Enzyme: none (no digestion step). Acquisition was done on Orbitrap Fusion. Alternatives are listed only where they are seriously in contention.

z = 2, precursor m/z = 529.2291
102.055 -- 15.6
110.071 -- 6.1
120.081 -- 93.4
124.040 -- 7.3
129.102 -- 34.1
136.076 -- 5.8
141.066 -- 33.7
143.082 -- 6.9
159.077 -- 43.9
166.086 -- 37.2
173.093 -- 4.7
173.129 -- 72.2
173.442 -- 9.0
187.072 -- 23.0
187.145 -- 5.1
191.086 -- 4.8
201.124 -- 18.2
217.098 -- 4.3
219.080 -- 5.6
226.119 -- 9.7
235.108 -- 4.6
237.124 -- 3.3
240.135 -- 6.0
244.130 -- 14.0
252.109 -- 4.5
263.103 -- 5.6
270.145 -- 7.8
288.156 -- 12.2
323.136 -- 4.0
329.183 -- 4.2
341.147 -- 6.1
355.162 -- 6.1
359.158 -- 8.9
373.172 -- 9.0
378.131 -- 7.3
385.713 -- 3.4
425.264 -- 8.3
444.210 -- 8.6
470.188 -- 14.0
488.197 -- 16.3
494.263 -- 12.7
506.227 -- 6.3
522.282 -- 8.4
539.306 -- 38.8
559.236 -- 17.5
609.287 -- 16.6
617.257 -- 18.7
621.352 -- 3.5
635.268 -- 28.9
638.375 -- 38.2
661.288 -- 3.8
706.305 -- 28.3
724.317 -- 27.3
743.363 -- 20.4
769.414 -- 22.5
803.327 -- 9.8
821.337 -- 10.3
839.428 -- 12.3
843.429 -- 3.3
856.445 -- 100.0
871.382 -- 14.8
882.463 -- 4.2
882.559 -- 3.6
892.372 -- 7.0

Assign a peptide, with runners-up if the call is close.
GEFDDKEAF
Probability: 99%

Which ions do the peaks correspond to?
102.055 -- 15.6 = imm E
110.071 -- 6.1 = ?
120.081 -- 93.4 = imm F
124.040 -- 7.3 = ?
129.102 -- 34.1 = ?
136.076 -- 5.8 = ?
141.066 -- 33.7 = ?
143.082 -- 6.9 = ?
159.077 -- 43.9 = a2
166.086 -- 37.2 = y1
173.093 -- 4.7 = ?
173.129 -- 72.2 = ?
173.442 -- 9.0 = ?
187.072 -- 23.0 = b2
187.145 -- 5.1 = ?
191.086 -- 4.8 = ?
201.124 -- 18.2 = ?
217.098 -- 4.3 = ?
219.080 -- 5.6 = ?
226.119 -- 9.7 = ?
235.108 -- 4.6 = ?
237.124 -- 3.3 = y2
240.135 -- 6.0 = ?
244.130 -- 14.0 = ?
252.109 -- 4.5 = ?
263.103 -- 5.6 = ?
270.145 -- 7.8 = ?
288.156 -- 12.2 = ?
323.136 -- 4.0 = ?
329.183 -- 4.2 = internal KEA
341.147 -- 6.1 = ?
355.162 -- 6.1 = internal DKE-H2O
359.158 -- 8.9 = internal DDK
373.172 -- 9.0 = internal DKE
378.131 -- 7.3 = internal FDD
385.713 -- 3.4 = ?
425.264 -- 8.3 = ?
444.210 -- 8.6 = internal DKEA
470.188 -- 14.0 = ?
488.197 -- 16.3 = internal DDKE
494.263 -- 12.7 = y4
506.227 -- 6.3 = internal FDDK
522.282 -- 8.4 = ?
539.306 -- 38.8 = ?
559.236 -- 17.5 = ?
609.287 -- 16.6 = y5
617.257 -- 18.7 = ?
621.352 -- 3.5 = ?
635.268 -- 28.9 = ?
638.375 -- 38.2 = ?
661.288 -- 3.8 = ?
706.305 -- 28.3 = y6-H2O
724.317 -- 27.3 = y6
743.363 -- 20.4 = ?
769.414 -- 22.5 = ?
803.327 -- 9.8 = b7-H2O
821.337 -- 10.3 = b7
839.428 -- 12.3 = ?
843.429 -- 3.3 = ?
856.445 -- 100.0 = ?
871.382 -- 14.8 = y7
882.463 -- 4.2 = ?
882.559 -- 3.6 = ?
892.372 -- 7.0 = b8
Probable second peptide in the scan: SLSMVNHRL, 2+, precursor 528.79. Ions: b2 = 201.124; b3 = 288.156; y3 = 425.264; y4 = 539.306; y5 = 638.375; y6 = 769.414; y7 = 856.445